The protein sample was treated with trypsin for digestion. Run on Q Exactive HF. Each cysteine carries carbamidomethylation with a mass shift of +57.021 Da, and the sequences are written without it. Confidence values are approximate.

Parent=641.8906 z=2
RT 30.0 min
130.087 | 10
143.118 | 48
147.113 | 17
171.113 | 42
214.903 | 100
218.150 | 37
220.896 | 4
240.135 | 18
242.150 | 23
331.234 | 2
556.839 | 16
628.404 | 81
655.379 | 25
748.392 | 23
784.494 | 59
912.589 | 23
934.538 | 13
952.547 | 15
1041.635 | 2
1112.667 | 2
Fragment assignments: y1-NH3 (130.09) | a2 (143.12) | y1 (147.11) | b2 (171.11) | y2 (218.15) | b3 (242.15) | y3 (331.23) | y11++ (556.84) | y6 (628.40) | b7 (655.38) | y8 (784.49) | y9 (912.59) | b10-H2O (934.54) | b10 (952.55) | y10 (1041.64) | y11 (1112.67)
Top hit: AVAEKGVPVTIAK (99%)
PTMs: none; Elemental formula: C58H103N15O17; Intensity explained: 74%; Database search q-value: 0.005; Order taken from the database: A1-V2, G6-V7, P8-T10